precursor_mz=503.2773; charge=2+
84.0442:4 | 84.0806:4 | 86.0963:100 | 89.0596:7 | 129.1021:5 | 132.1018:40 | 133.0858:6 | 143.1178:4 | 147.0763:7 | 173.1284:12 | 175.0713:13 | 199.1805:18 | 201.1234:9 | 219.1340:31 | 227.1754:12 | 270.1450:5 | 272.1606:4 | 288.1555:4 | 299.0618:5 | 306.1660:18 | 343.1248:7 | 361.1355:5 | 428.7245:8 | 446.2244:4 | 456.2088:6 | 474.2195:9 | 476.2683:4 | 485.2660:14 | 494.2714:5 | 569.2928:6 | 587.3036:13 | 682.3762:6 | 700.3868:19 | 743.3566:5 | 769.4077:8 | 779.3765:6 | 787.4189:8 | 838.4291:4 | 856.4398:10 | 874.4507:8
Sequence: ILSDTGISSL
Estimated confidence: high
Alternative assignments: none
PTMs: none; Elemental formula: C43H76N10O17; Mass error: +1.0 ppm; Share of listed intensity explained: 77%; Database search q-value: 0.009; Species: Homo sapiens
Matched peaks: 86.0963 -> L/I immonium, 132.1018 -> y1, 147.0763 -> int(SS-CO), 175.0713 -> int(SS), 199.1805 -> a2, 201.1234 -> y2-H2O, 219.1340 -> y2, 227.1754 -> b2, 272.1606 -> int(TGI), 288.1555 -> y3-H2O, 306.1660 -> y3, 361.1355 -> int(SDTG), 476.2683 -> y5, 494.2714 -> precursor-H2O 2+, 569.2928 -> b6-H2O, 587.3036 -> b6, 682.3762 -> b7-H2O, 700.3868 -> b7, 769.4077 -> b8-H2O, 779.3765 -> y8, 787.4189 -> b8, 856.4398 -> b9-H2O, 874.4507 -> b9

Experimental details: The sample was obtained from Homo sapiens. Conditions of this sample: run type: fraction series; strain: SK-N-MC expressing HLA-A*02:01; material: cells; health: Ewing sarcoma; treatment: interferon gamma; dose: 100 IU/mL; time: 24 h; extract: HLA class I peptides (bb7.2 immunoprecipitation); fraction: 1. Was there a digestion step? No, the peptides were measured without protease treatment. Spectra were recorded on Orbitrap Fusion using HCD fragmentation.